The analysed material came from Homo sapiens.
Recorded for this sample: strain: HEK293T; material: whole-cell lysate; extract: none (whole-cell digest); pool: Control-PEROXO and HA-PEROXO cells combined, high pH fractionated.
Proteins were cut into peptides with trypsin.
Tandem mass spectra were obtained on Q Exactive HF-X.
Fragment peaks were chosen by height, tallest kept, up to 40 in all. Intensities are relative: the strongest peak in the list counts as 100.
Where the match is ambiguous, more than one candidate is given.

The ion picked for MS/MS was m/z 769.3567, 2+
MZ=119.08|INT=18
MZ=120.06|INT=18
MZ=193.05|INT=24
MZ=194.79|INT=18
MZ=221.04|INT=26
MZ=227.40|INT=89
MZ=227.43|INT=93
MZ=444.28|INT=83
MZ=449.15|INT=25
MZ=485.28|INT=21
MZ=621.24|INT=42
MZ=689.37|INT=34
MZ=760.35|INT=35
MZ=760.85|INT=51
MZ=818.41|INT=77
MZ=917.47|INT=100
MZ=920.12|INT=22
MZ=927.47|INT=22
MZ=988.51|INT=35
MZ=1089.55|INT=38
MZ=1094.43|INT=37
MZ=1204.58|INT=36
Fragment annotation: 444.28 = y4 | 689.37 = y6 | 818.41 = y7 | 917.47 = y8 | 988.51 = y9 | 1089.55 = y10 | 1204.58 = y11 | 221.04 = b2 | 449.15 = b4 | 621.24 = b6 | 1094.43 = b10 | 193.05 = a2 | 760.35 = prec-H2O^2 | 760.85 = prec-NH3^2
Suggested sequence: AC[Methylthio]LDTAVENMPSLK
ID confidence: 99%
Elemental formula: C63H108N16O22S3
Calculated monoisotopic mass: 1536.6986 Da
Mass error: +0.1 ppm
Intensity explained: 68%
Cleavages seen: 8 of 13
Protein: Fatty acid synthase (FASN, P49327)
Residues: 1226-1239
Species: Homo sapiens
Order taken from the database: A1-C2, N9-M10, P11-K14